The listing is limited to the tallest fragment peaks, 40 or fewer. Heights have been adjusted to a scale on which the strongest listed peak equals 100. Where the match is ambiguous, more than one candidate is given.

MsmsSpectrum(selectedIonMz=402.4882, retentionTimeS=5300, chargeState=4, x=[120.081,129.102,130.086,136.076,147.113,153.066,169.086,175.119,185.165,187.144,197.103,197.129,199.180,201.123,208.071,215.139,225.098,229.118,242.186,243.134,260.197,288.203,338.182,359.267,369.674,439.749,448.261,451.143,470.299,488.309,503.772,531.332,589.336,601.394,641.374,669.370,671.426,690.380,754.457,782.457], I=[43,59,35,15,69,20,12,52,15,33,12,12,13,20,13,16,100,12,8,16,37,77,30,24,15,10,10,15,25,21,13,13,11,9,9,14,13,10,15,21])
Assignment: SHISIRPSQLEVLK
Chance of being right: 0.99
Alternative assignments: none in contention
PTMs: none
Molecular formula: C71H123N21O21
Error: +2.1 ppm
Protein's organism: Mus musculus
Residues the ladder does not order: S1-H2, S4-S8
Fragment matches:
y1: 147.113
y2: 260.197
y3: 359.267
y4: 488.309
y5: 601.394
b2: 225.098
b3: 338.182
b8^2: 439.749
b9^2: 503.772
y1-H2O: 129.102
y1-NH3: 130.086
y2-H2O: 242.186
y4-H2O: 470.299
y8-H2O^2: 448.261
a2: 197.103
int(IS): 201.123
int(LE-CO): 215.139
int(EV): 229.118
int(LE): 243.134

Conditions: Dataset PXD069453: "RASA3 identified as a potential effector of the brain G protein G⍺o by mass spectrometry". Sample from Mus musculus. Conditions of this sample: material: whole brain lysate immunoprecipitate; treatment: anti-Gαo IP, GDP; dose: 100 µM nucleotide; extract: gel plug in-gel tryptic digest. Digestion enzyme: trypsin. Measurements were performed with Q Exactive Plus as the instrument.